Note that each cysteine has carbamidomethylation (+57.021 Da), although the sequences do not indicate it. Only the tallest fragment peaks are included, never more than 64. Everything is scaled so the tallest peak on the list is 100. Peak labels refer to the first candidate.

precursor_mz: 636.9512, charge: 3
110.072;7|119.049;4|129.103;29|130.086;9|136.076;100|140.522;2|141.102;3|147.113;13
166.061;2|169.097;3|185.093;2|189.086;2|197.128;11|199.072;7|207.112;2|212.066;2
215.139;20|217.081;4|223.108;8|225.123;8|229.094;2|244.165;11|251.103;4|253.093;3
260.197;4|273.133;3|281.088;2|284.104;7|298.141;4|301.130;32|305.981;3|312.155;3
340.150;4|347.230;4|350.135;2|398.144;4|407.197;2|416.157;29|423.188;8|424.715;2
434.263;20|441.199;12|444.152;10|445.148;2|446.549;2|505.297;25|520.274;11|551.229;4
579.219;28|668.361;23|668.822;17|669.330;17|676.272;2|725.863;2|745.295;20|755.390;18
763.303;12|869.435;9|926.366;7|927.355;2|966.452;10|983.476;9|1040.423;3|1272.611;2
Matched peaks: 147.113 y1 +K, 260.197 y2 +L, 347.230 y3 +S, 434.263 y4 +S, 505.297 y5 +A, 668.361 y6 +Y, 755.390 y7 +S, 869.435 y8 +N, 983.476 y9 +N, 301.130 b2 +YH, 416.157 b3 +D, 579.219 b4 +Y, 676.272 b5 +P, 763.303 b6 +S, 926.366 b7 +Y, 1040.423 b8 +N, 129.103 y1-H2O, 130.086 y1-NH3, 966.452 y9-NH3, 398.144 b3-H2O, 745.295 b6-H2O, 273.133 a2, 551.229 a4, 185.093 int PS, 223.108 int SY-CO, 229.094 int NN, 251.103 int SY, 253.093 int HD, 110.072 Imm-H, 136.076 Imm-Y
Potential peptides:
1. YHDYPSYNNSYASSLK [near certain]
PTMs: none
Formula: C86H117N21O29
Error: -0.4 ppm
Backbone bonds with an ion: 14 of 15
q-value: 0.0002
Protein's organism: Clostridioides difficile
Order not shown by the fragments: Y1-H2

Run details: The sample is from Clostridioides difficile 630. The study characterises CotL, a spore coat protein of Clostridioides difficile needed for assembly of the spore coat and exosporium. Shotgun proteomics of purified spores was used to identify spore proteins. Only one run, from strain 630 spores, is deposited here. Conditions of this sample: strain: 630; material: spores; extract: total spore proteins, urea 8 M. Digestion was done with trypsin. Note that the data were acquired on Q Exactive HF with HCD fragmentation.